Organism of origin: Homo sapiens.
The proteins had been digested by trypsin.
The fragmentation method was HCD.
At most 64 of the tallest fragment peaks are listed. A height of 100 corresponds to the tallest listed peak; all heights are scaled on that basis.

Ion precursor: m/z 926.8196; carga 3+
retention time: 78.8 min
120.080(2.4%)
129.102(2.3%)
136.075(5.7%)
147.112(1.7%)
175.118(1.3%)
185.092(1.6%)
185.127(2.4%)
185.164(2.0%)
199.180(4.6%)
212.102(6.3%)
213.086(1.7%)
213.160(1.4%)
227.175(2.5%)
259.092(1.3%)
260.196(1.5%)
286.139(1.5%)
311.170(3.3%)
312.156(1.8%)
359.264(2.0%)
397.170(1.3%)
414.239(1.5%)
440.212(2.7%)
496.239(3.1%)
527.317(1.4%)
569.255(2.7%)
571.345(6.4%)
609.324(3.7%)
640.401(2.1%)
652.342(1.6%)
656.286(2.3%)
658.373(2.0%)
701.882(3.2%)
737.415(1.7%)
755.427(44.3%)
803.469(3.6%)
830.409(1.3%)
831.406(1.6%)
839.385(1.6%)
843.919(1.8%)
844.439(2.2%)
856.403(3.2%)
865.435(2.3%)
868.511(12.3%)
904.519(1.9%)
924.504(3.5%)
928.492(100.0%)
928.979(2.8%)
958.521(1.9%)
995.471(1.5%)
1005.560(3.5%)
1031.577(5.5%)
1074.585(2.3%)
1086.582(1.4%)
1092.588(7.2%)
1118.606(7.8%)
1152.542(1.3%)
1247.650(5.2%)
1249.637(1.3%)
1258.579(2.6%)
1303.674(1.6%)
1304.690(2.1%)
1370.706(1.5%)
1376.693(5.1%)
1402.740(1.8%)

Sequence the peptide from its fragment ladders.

A neutral mass of 2777.437 Da follows from the precursor at m/z 926.8196 with charge 3+.

y ladder, starting at 19.018 for water plus a proton, read from the C-terminus:
y1 147.112: +128.094 = K
y2 260.196: +113.084 = L/I
y3 359.264: +99.068 = V
y5 571.345: +212.081 = perhaps D + P (order unknown)
y6 658.373: +87.028 = S
y7 755.427: +97.054 = P
y8 868.511: +113.084 = L/I
y9 1031.577: +163.066 = Y
y10 1118.606: +87.029 = S
y11 1247.650: +129.044 = E
y12 1376.693: +129.043 = E
Whole peptide (MH+) minus the last y ion: 1401.75 = residues not identified by this step

b series, read from the N-terminus, beginning at a proton (1.007):
b2 227.175: +226.168 = perhaps L/I + L/I
b 527.317: +300.142 = perhaps H + Y, or N + W (order unknown)
b 640.401: +113.084 = L/I
b 803.469: +163.068 = Y
b 904.519: +101.050 = T
b 1005.560: +101.041 = T
b 1092.588: +87.028 = S
b 1303.674: +211.086 = perhaps N + P (order unknown)
b 1402.740: +99.066 = V

From these steps alone: (226.168 Da)(300.142 Da)LYTTS(211.086 Da)VEESYLPS(212.081 Da)VLK. L is written for L/I.

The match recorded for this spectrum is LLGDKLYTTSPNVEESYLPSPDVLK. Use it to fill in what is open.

The gap of 226.168 is LL, calculated 226.168.
The gap of 300.142 is GDK, calculated 300.143.
The gap of 211.086 is PN, calculated 211.096.
The gap of 212.081 is PD, calculated 212.080.
Peptide mass: 2777.437 Da (calculated).

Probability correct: 0.99
Labelled peaks: 129.102: y1-18 | 136.075: immonium Y | 147.112: y1 | 185.092: internal SP | 185.164: internal VL-28 | 199.180: a2 | 212.102: internal PN | 213.086: internal PD | 213.160: internal VL | 227.175: b2 | 259.092: internal EE | 260.196: y2 | 286.139: internal LGD | 311.170: internal PNV | 312.156: internal PDV | 359.264: y3 | 397.170: internal PSPD | 440.212: internal PNVE | 496.239: internal PSPDV | 527.317: b5 | 569.255: internal PNVEE | 571.345: y5 | 609.324: internal PSPDVL | 640.401: b6 | 652.342: b12^2 | 656.286: internal PNVEES | 658.373: y6 | 701.882: b13^2 | 737.415: y7-18 | 755.427: y7 | 803.469: b7 | 843.919: y15^2 | 865.435: b16-18^2 | 868.511: y8 | 904.519: b8 | 1005.560: b9 | 1031.577: y9 | 1074.585: b10-18 | 1092.588: b10 | 1118.606: y10 | 1247.650: y11 | 1303.674: b12 | 1376.693: y12 | 1402.740: b13